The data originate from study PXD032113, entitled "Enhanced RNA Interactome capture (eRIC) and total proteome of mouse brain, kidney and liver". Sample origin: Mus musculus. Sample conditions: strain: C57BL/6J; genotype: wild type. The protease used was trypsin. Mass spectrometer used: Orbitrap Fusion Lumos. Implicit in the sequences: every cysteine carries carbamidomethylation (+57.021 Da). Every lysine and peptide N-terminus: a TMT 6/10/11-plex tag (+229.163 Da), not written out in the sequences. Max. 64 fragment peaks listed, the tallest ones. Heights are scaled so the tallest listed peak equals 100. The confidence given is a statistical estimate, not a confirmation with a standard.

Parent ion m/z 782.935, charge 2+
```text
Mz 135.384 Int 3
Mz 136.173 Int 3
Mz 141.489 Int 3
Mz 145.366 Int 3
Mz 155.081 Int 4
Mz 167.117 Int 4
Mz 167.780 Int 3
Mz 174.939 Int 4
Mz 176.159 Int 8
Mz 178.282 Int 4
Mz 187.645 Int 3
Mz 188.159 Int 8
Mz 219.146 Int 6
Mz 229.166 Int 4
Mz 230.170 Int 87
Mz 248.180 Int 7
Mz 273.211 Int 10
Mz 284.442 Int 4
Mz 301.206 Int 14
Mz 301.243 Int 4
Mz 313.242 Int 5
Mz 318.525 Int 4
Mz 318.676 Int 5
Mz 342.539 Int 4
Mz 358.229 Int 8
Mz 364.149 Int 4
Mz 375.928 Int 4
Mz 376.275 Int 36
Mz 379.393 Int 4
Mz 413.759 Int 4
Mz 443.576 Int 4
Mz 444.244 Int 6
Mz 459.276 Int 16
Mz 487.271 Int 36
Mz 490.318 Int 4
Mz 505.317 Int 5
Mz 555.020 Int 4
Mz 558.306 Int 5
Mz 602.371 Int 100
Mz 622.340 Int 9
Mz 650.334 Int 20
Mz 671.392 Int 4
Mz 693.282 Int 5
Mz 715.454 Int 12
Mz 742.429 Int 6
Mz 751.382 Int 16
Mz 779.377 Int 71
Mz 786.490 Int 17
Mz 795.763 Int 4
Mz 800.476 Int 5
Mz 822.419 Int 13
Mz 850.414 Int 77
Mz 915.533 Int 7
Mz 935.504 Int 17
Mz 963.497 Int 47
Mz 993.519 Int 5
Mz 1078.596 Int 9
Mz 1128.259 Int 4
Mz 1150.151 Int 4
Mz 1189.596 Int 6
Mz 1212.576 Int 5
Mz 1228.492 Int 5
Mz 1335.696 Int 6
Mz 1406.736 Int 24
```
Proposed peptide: AGEYEALPEK, high, 99%
Elemental formula: C65[13C]8H115N13[15N]2O22; Calculated monoisotopic mass: 1563.8550 Da; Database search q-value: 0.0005
Peaks accounted for: 376.275 = y1, 505.317 = y2, 602.371 = y3, 715.454 = y4, 786.490 = y5, 915.533 = y6, 1078.596 = y7, 301.206 = b1, 358.229 = b2, 487.271 = b3, 650.334 = b4, 779.377 = b5, 850.414 = b6, 963.497 = b7, 1189.596 = b9, 273.211 = a1, 459.276 = a3, 622.340 = a4, 751.382 = a5, 822.419 = a6, 935.504 = a7, 364.149 = YEA internal, 230.170 = tag ion